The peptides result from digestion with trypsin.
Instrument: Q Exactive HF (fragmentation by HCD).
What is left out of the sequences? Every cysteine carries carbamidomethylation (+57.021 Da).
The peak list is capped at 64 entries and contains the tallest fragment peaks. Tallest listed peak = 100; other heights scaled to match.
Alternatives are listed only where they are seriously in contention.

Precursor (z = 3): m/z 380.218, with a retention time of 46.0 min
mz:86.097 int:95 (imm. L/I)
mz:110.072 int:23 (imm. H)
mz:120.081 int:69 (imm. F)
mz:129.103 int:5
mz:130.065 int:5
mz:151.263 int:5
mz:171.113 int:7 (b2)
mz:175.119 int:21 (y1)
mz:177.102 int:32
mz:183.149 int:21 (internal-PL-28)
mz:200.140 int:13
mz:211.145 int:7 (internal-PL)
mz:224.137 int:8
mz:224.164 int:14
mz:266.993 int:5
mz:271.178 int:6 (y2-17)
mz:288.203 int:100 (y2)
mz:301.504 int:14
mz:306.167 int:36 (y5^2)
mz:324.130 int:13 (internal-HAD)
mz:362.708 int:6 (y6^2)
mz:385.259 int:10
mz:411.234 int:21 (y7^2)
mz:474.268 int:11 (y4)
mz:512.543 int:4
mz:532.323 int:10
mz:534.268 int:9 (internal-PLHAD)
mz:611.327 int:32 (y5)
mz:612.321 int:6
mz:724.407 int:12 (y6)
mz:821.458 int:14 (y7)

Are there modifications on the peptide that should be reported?
The answer is no.

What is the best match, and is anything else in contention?
1. LGFPLHADLR, probability 0.99

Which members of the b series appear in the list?
b2.

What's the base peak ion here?
The m/z 288.203 peak is y2, meaning the last 2 residues (LR), charge 1+.